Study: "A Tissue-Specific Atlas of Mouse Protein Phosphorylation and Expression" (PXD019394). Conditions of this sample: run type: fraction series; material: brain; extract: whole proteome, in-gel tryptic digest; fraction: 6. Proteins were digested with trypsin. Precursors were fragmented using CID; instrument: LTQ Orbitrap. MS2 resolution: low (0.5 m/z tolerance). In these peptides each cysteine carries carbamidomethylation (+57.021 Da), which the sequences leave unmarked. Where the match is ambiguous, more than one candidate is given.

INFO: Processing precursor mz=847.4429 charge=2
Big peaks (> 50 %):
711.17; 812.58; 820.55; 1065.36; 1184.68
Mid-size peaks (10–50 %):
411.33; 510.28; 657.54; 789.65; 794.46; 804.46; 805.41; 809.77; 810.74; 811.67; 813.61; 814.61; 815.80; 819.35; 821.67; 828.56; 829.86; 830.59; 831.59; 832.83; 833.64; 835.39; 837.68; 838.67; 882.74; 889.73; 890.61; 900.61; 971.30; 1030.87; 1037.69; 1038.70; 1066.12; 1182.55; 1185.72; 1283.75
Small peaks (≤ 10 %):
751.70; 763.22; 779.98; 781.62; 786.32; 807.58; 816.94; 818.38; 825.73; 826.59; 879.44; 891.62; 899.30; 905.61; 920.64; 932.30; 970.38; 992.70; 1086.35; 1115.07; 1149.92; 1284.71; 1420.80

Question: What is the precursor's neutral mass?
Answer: 1692.871 Da, found by subtracting 1.00728 from the m/z and multiplying the difference by 2.

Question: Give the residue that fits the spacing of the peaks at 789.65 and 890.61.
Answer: The interval measures 100.96 and matches threonine (T), residue mass 101.05.

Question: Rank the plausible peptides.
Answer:
- LCHVFFTSLLETAR, probability 99%

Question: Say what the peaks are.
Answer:
m/z 789.65: y7
m/z 890.61: y8
m/z 1037.69: y9
m/z 1184.68: y10
m/z 1283.75: y11
m/z 1420.80: y12
m/z 711.17: y12²⁺
m/z 411.33: b3
m/z 510.28: b4
m/z 657.54: b5
m/z 804.46: b6
m/z 905.61: b7
m/z 805.41: b6 M+1
m/z 891.62: y8 M+1
m/z 1038.70: y9 M+1
m/z 1185.72: y10 M+1
m/z 1284.71: y11 M+1

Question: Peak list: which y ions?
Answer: y7, y8, y9, y10, y11 and y12.

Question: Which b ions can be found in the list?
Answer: b3, b4, b5, b6 and b7.